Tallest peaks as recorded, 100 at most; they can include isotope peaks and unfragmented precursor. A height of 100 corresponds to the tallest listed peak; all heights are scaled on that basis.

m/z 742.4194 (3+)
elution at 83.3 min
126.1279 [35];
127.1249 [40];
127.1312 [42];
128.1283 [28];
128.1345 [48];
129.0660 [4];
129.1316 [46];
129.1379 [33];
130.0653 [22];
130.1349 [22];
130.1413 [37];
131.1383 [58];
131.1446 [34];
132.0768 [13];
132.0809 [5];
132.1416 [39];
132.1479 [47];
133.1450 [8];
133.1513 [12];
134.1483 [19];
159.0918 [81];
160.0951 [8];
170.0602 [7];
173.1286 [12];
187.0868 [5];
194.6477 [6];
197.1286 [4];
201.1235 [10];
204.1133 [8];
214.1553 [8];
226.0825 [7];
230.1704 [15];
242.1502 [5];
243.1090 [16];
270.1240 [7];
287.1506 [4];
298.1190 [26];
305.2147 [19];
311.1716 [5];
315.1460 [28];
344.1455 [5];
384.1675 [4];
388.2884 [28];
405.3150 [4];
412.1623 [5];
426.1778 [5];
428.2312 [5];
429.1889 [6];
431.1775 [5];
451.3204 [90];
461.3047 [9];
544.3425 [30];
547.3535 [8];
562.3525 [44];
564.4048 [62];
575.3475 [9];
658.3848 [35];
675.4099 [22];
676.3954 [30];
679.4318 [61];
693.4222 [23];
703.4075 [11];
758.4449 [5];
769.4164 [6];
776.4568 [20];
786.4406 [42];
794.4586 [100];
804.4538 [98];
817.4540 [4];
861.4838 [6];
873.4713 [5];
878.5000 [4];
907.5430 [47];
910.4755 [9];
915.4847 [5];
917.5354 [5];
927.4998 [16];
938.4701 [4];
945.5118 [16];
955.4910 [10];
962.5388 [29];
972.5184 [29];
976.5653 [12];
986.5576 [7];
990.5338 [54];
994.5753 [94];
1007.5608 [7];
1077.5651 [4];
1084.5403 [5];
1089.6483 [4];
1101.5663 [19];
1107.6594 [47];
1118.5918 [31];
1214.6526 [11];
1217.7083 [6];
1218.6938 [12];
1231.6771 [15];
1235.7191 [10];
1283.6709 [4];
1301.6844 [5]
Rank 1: EK[+304.2071]NQWQLSLDDLK[+304.2071], probability 99%
PTMs: a TMTpro tag on K2 and a TMTpro tag on K13
Molecular formula: C87[13C]14H163N21[15N]4O30
Error: +0.7 ppm
From protein: 2',3'-cyclic-nucleotide 3'-phosphodiesterase (Cnp, P13233)
Neutral mass: 2224.236 Da
Stretches of unproven order: E1-K2
Annotation:
reporter	126.1279
reporter	127.1249
reporter	127.1312
reporter	128.1283
reporter	128.1345
reporter	129.1316
reporter	129.1379
reporter	130.1349
reporter	130.1413
reporter	131.1383
reporter	131.1446
reporter	132.1416
reporter	132.1479
reporter	133.1450
reporter	133.1513
reporter	134.1483
immonium W	159.0918
immonium W isotope	160.0951
int. LS-CO	173.1286
int. LS	201.1235
int. QL-CO	214.1553
int. QL	242.1502
int. NQ	243.1090
int. QW-CO	287.1506
cleaved tag	305.2147
int. QW	315.1460
int. LDD	344.1455
int. WQL	428.2312
int. NQW	429.1889
int. SLDD	431.1775
y1	451.3204
b2-H2O	544.3425
int. K[+304.2071]N	547.3535
b2	562.3525
y2	564.4048
b3-H2O	658.3848
int. K[+304.2071]NQ	675.4099
b3	676.3954
y3	679.4318
a4	776.4568
b4-H2O	786.4406
y4	794.4586
b4	804.4538
y5	907.5430
a5	962.5388
b5-H2O	972.5184
y6-H2O	976.5653
b5	990.5338
y6	994.5753
y7-H2O	1089.6483
b6-NH3	1101.5663
y7	1107.6594
b6	1118.5918
b7-NH3	1214.6526
y8-H2O	1217.7083
y8-NH3	1218.6938
b7	1231.6771
y8	1235.7191
b8-NH3	1301.6844

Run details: The sample material stems from Rattus norvegicus. The sample: material: hippocampus; time: young adult (8 weeks old at start); tmt mix: ethanol gavage and water gavage rats; fraction: 2. Cleavage enzyme: trypsin. Instrument = Q Exactive HF.